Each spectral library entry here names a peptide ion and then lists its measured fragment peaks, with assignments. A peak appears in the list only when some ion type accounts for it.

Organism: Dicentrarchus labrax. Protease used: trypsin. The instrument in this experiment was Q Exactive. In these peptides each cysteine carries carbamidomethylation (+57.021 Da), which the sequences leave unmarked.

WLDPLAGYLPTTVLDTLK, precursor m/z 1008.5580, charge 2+
mz: 147.113; rel: 18; id: y1
mz: 159.092; rel: 49; id: W immonium
mz: 183.149; rel: 39; id: internal PL-CO
mz: 201.123; rel: 8; id: internal TV
mz: 211.144; rel: 30; id: internal PL
mz: 242.150; rel: 9; id: internal LAG
mz: 272.176; rel: 28; id: a2
mz: 282.181; rel: 24; id: internal PLA
mz: 292.129; rel: 10; id: internal AGY
mz: 300.170; rel: 12; id: b2
mz: 326.171; rel: 31; id: internal LDP
mz: 339.203; rel: 9; id: internal PLAG
mz: 397.208; rel: 18; id: internal DPLA
mz: 415.198; rel: 15; id: b3
mz: 476.273; rel: 16; id: y4
mz: 502.265; rel: 16; id: internal PLAGY
mz: 589.355; rel: 20; id: y5
mz: 615.351; rel: 15; id: internal PLAGYL
mz: 627.336; rel: 10; id: internal PTTVLD
mz: 688.419; rel: 7; id: y6
mz: 696.373; rel: 14; id: b6
mz: 801.459; rel: 10; id: y15++
mz: 916.456; rel: 12; id: b8
mz: 969.562; rel: 9; id: y9-H2O
mz: 987.573; rel: 100; id: y9
mz: 1100.658; rel: 39; id: y10
mz: 1263.719; rel: 11; id: y11
mz: 1320.745; rel: 63; id: y12
mz: 1391.785; rel: 38; id: y13
mz: 1504.873; rel: 8; id: y14
mz: 1601.919; rel: 23; id: y15
mz: 1716.953; rel: 8; id: y16
How sure: 99%

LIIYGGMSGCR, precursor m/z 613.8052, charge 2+
mz: 86.097; rel: 100; id: L/I immonium
mz: 104.053; rel: 3; id: M immonium
mz: 133.043; rel: 3; id: C(cam) immonium
mz: 136.076; rel: 23; id: Y immonium
mz: 175.119; rel: 9; id: y1
mz: 199.180; rel: 58; id: a2
mz: 221.092; rel: 2; id: internal YG
mz: 227.175; rel: 54; id: b2
mz: 249.160; rel: 12; id: internal IY-CO
mz: 277.155; rel: 6; id: internal IY
mz: 278.113; rel: 2; id: internal YGG
mz: 340.259; rel: 5; id: b3
mz: 392.169; rel: 2; id: y3
mz: 462.177; rel: 3; id: y4-NH3
mz: 479.202; rel: 5; id: y4
mz: 610.241; rel: 4; id: y5
mz: 667.264; rel: 10; id: y6
mz: 707.258; rel: 2; id: y7-NH3
mz: 724.286; rel: 42; id: y7
mz: 887.348; rel: 43; id: y8
mz: 1000.433; rel: 22; id: y9
mz: 1113.507; rel: 2; id: y10
How sure: 99%

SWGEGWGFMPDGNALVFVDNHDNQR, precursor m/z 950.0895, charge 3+
mz: 213.086; rel: 13; id: internal PD
mz: 243.108; rel: 12; id: internal NQ
mz: 244.092; rel: 13; id: internal GEG
mz: 244.108; rel: 16; id: internal WG
mz: 246.124; rel: 34; id: a2
mz: 270.108; rel: 10; id: internal PDG
mz: 274.119; rel: 27; id: b2
mz: 301.129; rel: 9; id: internal GWG
mz: 331.140; rel: 17; id: b3
mz: 356.195; rel: 9; id: internal GNAL
mz: 417.220; rel: 44; id: y3
mz: 455.188; rel: 12; id: internal PDGNA
mz: 532.249; rel: 16; id: y4
mz: 568.272; rel: 13; id: internal PDGNAL
mz: 783.351; rel: 44; id: y6
mz: 898.378; rel: 36; id: y7
mz: 905.926; rel: 28; id: y16++
mz: 906.428; rel: 38; id: y16++ M+1
mz: 997.444; rel: 31; id: y8
mz: 1144.510; rel: 100; id: y9
mz: 1243.584; rel: 53; id: y10
mz: 1356.666; rel: 35; id: y11
mz: 1427.701; rel: 16; id: y12
mz: 1810.855; rel: 23; id: y16
How sure: 99%

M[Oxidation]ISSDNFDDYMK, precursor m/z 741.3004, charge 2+
mz: 104.053; rel: 32; id: M immonium
mz: 120.081; rel: 38; id: F immonium
mz: 129.102; rel: 43; id: y1-H2O
mz: 130.086; rel: 20; id: y1-NH3
mz: 136.076; rel: 40; id: Y immonium
mz: 147.113; rel: 42; id: y1
mz: 197.128; rel: 8; id: b2-CH4SO
mz: 233.132; rel: 100; id: a2
mz: 261.127; rel: 20; id: b2
mz: 278.153; rel: 18; id: y2
mz: 284.160; rel: 10; id: b3-CH4SO
mz: 441.216; rel: 9; id: y3
mz: 556.244; rel: 10; id: y4
mz: 671.268; rel: 13; id: y5
mz: 932.379; rel: 8; id: y7
mz: 1047.402; rel: 10; id: y8
mz: 1134.437; rel: 9; id: y9
mz: 1221.472; rel: 26; id: y10
How sure: 99%

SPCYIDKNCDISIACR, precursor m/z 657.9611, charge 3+
mz: 136.076; rel: 15; id: Y immonium
mz: 157.097; rel: 38; id: a2
mz: 158.093; rel: 4; id: y1-NH3
mz: 167.081; rel: 4; id: b2-H2O
mz: 173.128; rel: 6; id: internal IS-CO
mz: 175.119; rel: 15; id: y1
mz: 185.092; rel: 13; id: b2
mz: 201.123; rel: 8; id: internal IS
mz: 230.096; rel: 9; id: internal PC-CO
mz: 244.129; rel: 10; id: internal DK
mz: 258.090; rel: 15; id: internal PC
mz: 275.080; rel: 4; id: internal NC
mz: 276.065; rel: 5; id: internal CD
mz: 296.106; rel: 29; id: internal CY-CO
mz: 318.123; rel: 5; id: y2-NH3
mz: 324.101; rel: 17; id: internal CY
mz: 335.149; rel: 5; id: y2
mz: 345.122; rel: 17; id: b3
mz: 389.159; rel: 4; id: y3-NH3
mz: 406.186; rel: 36; id: y3
mz: 421.153; rel: 7; id: internal PCY
mz: 437.185; rel: 5; id: internal CYI
mz: 480.189; rel: 5; id: a4
mz: 508.185; rel: 7; id: b4
mz: 519.270; rel: 25; id: y4
mz: 534.238; rel: 4; id: internal PCYI
mz: 552.212; rel: 5; id: internal CYID
mz: 606.302; rel: 100; id: y5
mz: 618.795; rel: 6; id: y10++
mz: 621.269; rel: 4; id: b5
mz: 676.308; rel: 9; id: y11++
mz: 719.385; rel: 45; id: y6
mz: 732.850; rel: 7; id: y12++
mz: 814.382; rel: 6; id: y13++
mz: 814.879; rel: 8; id: y13++ M+1
mz: 834.414; rel: 24; id: y7
mz: 885.887; rel: 4; id: y14-NH3++
mz: 894.396; rel: 7; id: y14++
mz: 994.444; rel: 26; id: y8
mz: 1091.464; rel: 5; id: y9-NH3
mz: 1108.486; rel: 28; id: y9
mz: 1236.585; rel: 5; id: y10
mz: 1253.489; rel: 6; id: b10
mz: 1351.606; rel: 12; id: y11
How sure: 99%

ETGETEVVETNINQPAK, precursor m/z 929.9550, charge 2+
mz: 147.113; rel: 14; id: y1
mz: 169.098; rel: 8; id: internal PA
mz: 187.071; rel: 35; id: internal GE
mz: 213.087; rel: 32; id: b2-H2O
mz: 231.097; rel: 34; id: b2
mz: 270.108; rel: 21; id: b3-H2O
mz: 288.119; rel: 25; id: b3
mz: 315.203; rel: 59; id: y3
mz: 330.166; rel: 10; id: internal TEV
mz: 389.168; rel: 10; id: a4
mz: 399.151; rel: 31; id: b4-H2O
mz: 417.161; rel: 10; id: b4
mz: 426.232; rel: 9; id: y4-NH3
mz: 443.261; rel: 9; id: y4
mz: 500.198; rel: 27; id: b5-H2O
mz: 518.208; rel: 8; id: b5
mz: 540.279; rel: 8; id: y5-NH3
mz: 557.304; rel: 51; id: y5
mz: 629.241; rel: 21; id: b6-H2O
mz: 647.251; rel: 20; id: b6
mz: 670.386; rel: 14; id: y6
mz: 728.309; rel: 17; id: b7-H2O
mz: 746.319; rel: 12; id: b7
mz: 784.427; rel: 13; id: y7
mz: 885.476; rel: 20; id: y8
mz: 1014.519; rel: 66; id: y9
mz: 1113.589; rel: 100; id: y10
mz: 1212.659; rel: 40; id: y11
mz: 1341.695; rel: 19; id: y12
How sure: 99%